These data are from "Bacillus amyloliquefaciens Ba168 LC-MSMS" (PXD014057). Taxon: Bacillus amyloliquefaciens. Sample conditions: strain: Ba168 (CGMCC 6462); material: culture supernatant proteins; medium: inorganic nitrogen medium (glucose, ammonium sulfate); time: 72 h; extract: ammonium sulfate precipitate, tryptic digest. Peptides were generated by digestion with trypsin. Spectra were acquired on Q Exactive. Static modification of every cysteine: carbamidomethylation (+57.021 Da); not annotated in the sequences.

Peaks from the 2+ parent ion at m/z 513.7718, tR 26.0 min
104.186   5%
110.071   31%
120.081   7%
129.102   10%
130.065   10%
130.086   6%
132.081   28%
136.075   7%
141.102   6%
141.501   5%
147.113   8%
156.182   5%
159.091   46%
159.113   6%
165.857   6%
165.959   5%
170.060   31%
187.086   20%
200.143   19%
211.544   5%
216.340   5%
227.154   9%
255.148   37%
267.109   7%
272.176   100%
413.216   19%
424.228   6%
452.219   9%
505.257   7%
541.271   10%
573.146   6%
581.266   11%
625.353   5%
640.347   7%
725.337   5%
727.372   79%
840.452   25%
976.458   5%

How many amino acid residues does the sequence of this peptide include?
Residue count: 8.

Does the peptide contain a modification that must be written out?
No modifications to list.

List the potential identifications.
WISVQHEK
Confidence in the match: almost certain

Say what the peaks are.
mz,ion
110.071,immonium H
129.102,y1-H2O
130.086,y1-NH3
147.113,y1
159.091,immonium W
267.109,internal HE
272.176,a2
413.216,y3
505.257,parent-NH3^2
541.271,y4
640.347,y5
727.372,y6
840.452,y7

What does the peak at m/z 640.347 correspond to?
Ion: y5. m/z: 640.347. Corresponds to the last 5 residues (VQHEK), charge 1+.

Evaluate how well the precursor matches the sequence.
m/z calculated: 513.7720. Resulting error: -0.4 ppm.

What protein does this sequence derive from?
Aldehyde dehydrogenase family protein (PV946_19330, A0AAP3YHI9), residues 473 to 480; number of other genes with the same peptide: 1.

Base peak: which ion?
m/z 272.176 corresponds to a2, i.e. the first 2 residues (WI), charge 1+, minus CO.